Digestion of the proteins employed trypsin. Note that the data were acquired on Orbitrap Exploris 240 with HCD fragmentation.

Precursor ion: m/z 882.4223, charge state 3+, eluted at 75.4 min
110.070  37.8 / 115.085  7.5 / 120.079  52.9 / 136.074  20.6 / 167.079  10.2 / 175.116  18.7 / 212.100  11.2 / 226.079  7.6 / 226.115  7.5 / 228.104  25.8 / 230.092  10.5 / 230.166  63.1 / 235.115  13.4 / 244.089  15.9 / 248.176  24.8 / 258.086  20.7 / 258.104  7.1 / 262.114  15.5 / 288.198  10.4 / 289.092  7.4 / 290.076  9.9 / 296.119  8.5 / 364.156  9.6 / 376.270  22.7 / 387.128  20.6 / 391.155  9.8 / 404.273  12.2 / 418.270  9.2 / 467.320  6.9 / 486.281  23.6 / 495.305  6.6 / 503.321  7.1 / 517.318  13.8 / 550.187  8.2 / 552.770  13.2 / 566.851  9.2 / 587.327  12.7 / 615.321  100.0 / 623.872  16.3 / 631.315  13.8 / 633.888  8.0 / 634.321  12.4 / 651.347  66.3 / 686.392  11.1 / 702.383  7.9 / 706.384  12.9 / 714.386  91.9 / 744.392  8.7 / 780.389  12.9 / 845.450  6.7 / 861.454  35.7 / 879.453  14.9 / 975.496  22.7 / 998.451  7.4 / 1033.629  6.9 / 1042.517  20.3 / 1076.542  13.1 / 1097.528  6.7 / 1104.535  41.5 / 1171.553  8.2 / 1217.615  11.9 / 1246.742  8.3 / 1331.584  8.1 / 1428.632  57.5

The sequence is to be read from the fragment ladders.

A precursor at m/z 882.4223 with charge 3+ means a neutral mass of 2644.245 Da.

y ladder (C-terminus first), start = water + proton (19.018):
y1 175.116: +156.098 = R
y2 288.198: +113.082 = L/I
y(n) 651.347: +363.149 = a stretch of undetermined residues
y(n) 780.389: +129.042 = E
y(n) 879.453: +99.064 = V
y(n) 1042.517: +163.064 = Y
y(n) 1171.553: +129.036 = E
y(n) 1331.584: +160.031 = C(+57.02)
y(n) 1428.632: +97.048 = P
Taking the last y ion from MH+ leaves 1216.62 = a stretch of undetermined residues

Beginning at a proton (1.007), read the b ions from the N-terminus:
b(n) 486.281: +485.274 = a gap consistent with Q + Q, after taking off the terminal +229.16
b(n) 615.321: +129.040 = E
b(n) 714.386: +99.065 = V
b(n) 861.454: +147.068 = F
b(n) 975.496: +114.042 = N
b(n) 1104.535: +129.039 = E
b(n) 1217.615: +113.080 = L/I

Partial sequence: [485.274]EVFNELPC(+57.02)EYVE[363.149]LR. L = Leu or Ile.

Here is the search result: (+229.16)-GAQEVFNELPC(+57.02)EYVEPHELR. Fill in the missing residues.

The gap of 485.274 is (+229.16)-GAQ, calculated 485.280.
The gap of 363.149 is PHE, calculated 363.154.
Peptide mass: 2644.279 Da (calculated).

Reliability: 99%
Peak annotations: imm H 110.070, imm F 120.079, imm Y 136.074, y1 175.116, int(NE-18) 226.079, int(PC(+57.02)-28) 230.092, whole tag 230.166, int(PH) 235.115, int(NE) 244.089, int(PC(+57.02)) 258.086, int(QE) 258.104, int(FN) 262.114, y2 288.198, int(C(+57.02)E) 290.076, int(EPH) 364.156, int(PC(+57.02)E) 387.128, int(FNE) 391.155, b3 486.281, int(PC(+57.02)EY) 550.187, a4 587.327, b4 615.321, y5-17 634.321, y5 651.347, a5 686.392, b5 714.386, y6 780.389, b6 861.454, y7 879.453, b7 975.496, y8 1042.517, a8 1076.542, b8 1104.535, y9 1171.553, b9 1217.615, y10 1331.584, y11 1428.632